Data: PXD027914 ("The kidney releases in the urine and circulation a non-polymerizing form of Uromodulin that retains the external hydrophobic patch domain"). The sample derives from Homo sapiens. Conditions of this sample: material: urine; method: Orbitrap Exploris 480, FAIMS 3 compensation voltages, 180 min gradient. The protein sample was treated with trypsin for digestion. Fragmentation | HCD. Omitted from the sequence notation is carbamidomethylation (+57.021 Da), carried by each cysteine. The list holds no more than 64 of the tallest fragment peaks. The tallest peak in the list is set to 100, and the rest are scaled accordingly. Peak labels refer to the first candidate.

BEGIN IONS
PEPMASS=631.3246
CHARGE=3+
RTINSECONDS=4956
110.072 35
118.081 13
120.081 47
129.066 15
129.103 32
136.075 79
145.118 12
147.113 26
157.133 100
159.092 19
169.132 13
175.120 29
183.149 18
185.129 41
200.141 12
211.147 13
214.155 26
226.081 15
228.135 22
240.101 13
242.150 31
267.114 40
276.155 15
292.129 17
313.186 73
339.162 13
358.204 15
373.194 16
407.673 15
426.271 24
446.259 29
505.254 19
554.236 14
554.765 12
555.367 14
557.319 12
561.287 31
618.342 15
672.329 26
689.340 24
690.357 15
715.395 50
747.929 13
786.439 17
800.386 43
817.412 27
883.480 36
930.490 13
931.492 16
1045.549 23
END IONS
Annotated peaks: 129.103: y1-H2O; 136.075: immonium Y; 147.113: y1; 157.133: a2; 185.129: b2; 200.141: int. NL-CO; 214.155: int. IQ-CO; 228.135: int. NL; 242.150: int. IQ; 276.155: y2; 292.129: int. YQ; 313.186: b3; 426.271: b4; 446.259: y4; 561.287: y5; 689.340: y6; 800.386: y7-NH3; 817.412: y7; 930.490: y8; 931.492: y8 M+1
Possible peptides:
1) AIQIMYQNLQQDGLEK: 99%
Modifications: none | Chemical formula: C82H134N22O27S | Theoretical neutral mass: 1890.9509 Da | Precursor mass error: +0.5 ppm | Cleavages seen: 10 of 15 | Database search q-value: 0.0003 | Source protein: Carboxypeptidase Q (CPQ, Q9Y646) | Position in protein: 87-102 | Species: Homo sapiens | Order not fixed by the main ion series: A1-I2, M5-N8, G13-L14